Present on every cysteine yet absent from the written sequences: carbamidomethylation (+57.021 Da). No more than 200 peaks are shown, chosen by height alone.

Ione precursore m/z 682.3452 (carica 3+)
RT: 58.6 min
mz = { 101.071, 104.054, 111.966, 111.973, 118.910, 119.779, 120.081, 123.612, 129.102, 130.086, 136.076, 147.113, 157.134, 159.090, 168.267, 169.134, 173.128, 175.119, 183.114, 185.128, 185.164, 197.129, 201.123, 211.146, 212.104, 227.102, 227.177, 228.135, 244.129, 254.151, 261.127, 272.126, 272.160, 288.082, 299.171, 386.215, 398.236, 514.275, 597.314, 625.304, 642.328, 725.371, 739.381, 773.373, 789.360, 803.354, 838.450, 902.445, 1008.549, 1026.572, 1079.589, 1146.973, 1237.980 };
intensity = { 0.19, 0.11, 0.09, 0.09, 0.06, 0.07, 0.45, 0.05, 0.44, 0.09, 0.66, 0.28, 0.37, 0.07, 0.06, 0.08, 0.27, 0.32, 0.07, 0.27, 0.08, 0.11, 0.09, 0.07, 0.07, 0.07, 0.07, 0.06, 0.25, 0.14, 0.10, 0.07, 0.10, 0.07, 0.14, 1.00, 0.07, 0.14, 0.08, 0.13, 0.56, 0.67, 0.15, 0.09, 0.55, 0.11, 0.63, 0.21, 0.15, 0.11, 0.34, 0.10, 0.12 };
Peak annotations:
y3	386.215
y6-CH4SO	725.371
y7-CH4SO	838.450
y5	642.328
y6	789.360
a2	157.134
y10-CH4SO	1079.589
y1	175.119
b2	185.128
b9	902.445
immonium Q	101.071
int. GVAA	299.171
b3-H2O	254.151
y4	514.275
y5-NH3	625.304
immonium M	104.054
b8	803.354
b3	272.160
int. DDG	288.082
int. DGV	272.126
int. GVA	228.135
Candidate: IASLMDDGVAAVIM[Oxidation]QQPNR, 99%
Chemical formula: C85H145N25O29S2 | Calculated mass: 2044.0081 Da | Mass error: +2.7 ppm | Cleavages seen: 9 of 18 | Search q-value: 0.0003 | Protein match: Glycine dehydrogenase subunit 1 (gcvP1, S5ZVJ8) | Position in protein: 188-206

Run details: The sample: organism: Treponema pedis; material: cell pellet. Digestion enzyme: trypsin. Instrument | Q Exactive.